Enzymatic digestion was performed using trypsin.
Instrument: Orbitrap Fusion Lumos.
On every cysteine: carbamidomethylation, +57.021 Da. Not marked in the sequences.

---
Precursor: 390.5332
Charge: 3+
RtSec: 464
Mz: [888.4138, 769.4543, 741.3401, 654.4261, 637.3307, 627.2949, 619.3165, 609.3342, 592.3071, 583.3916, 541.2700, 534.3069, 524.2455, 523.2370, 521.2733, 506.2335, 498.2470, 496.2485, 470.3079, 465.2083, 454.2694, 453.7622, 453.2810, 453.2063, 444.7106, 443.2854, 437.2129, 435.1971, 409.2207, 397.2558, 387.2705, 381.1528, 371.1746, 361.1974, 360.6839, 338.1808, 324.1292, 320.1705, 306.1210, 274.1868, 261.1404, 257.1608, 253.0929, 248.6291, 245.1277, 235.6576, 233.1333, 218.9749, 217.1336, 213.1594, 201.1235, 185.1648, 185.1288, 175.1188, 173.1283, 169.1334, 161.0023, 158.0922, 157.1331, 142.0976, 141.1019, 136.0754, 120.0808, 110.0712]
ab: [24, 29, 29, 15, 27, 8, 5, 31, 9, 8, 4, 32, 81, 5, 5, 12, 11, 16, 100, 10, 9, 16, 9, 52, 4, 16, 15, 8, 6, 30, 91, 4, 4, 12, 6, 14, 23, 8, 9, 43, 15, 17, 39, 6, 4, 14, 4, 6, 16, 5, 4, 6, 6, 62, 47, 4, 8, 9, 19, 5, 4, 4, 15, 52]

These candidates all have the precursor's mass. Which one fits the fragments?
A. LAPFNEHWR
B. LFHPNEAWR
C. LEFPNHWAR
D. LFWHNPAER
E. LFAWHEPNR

Choose A, LAPFNEHWR.

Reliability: confident, 99%
Assigned peaks:
ion	m/z
Imm-H	110.0712
Imm-F	120.0808
a2	157.1331
y1-17	158.0922
y1	175.1188
b2	185.1288
y2	361.1974
y5(2+)	371.1746
NEH internal	381.1528
y6(2+)	444.7106
b8(2+)	498.2470
y4	627.2949
y5	741.3401
y6	888.4138